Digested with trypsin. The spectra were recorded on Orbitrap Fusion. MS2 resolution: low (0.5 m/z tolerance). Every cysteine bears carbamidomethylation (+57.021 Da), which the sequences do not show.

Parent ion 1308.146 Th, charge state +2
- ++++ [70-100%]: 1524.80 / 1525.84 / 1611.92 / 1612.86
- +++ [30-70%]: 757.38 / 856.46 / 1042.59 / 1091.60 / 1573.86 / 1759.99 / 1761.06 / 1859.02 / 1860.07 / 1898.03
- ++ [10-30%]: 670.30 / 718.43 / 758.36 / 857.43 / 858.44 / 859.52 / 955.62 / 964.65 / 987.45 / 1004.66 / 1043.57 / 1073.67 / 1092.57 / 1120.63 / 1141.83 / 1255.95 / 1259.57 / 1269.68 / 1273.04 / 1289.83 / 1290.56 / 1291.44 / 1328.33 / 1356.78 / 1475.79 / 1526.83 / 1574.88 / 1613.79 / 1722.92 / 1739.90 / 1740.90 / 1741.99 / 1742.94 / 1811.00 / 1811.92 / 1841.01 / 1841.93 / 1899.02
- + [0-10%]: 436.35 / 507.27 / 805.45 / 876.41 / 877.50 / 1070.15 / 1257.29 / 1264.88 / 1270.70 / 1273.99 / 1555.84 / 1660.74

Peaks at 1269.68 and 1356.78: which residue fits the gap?
Delta = 87.10; match: serine (S) (residue mass 87.03).

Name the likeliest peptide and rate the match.
- DFITQLSAQSPASQVSVVSYASDSK	99%

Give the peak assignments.
y4 (436.35), y5 (507.27), y6 (670.30), b6 (718.43), y7 (757.38), y7 iso1 (758.36), b7 (805.45), y8 (856.46), y8 iso1 (857.43), b8 (876.41), y9 (955.62), b9-NH3 (987.45), b9 (1004.66), y10 (1042.59), y10 iso1 (1043.57), y21++ (1070.15), b10-H2O (1073.67), b10 (1091.60), b10 iso1 (1092.57), y22++ (1120.63), y11 (1141.83), b12 (1259.57), y12 (1269.68), y12 iso1 (1270.70), y13 (1356.78), y15 (1524.80), y15 iso1 (1525.84), b15-H2O (1555.84), b15 (1573.86), b15 iso1 (1574.88), y16 (1611.92), y16 iso1 (1612.86), b16 (1660.74), y17-NH3 (1722.92), y17 (1739.90), b17-H2O (1741.99), b17 (1759.99), b17 iso1 (1761.06), y18 (1811.00), y18 iso1 (1811.92), b18-H2O (1841.01), b18-H2O iso1 (1841.93), b18 (1859.02), b18 iso1 (1860.07), y19 (1898.03), y19 iso1 (1899.02)

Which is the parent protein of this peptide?
VWA domain-containing protein (B2M23_09145, A0AAC9W357), residues 107 to 131; number of other genes with the same peptide: 1.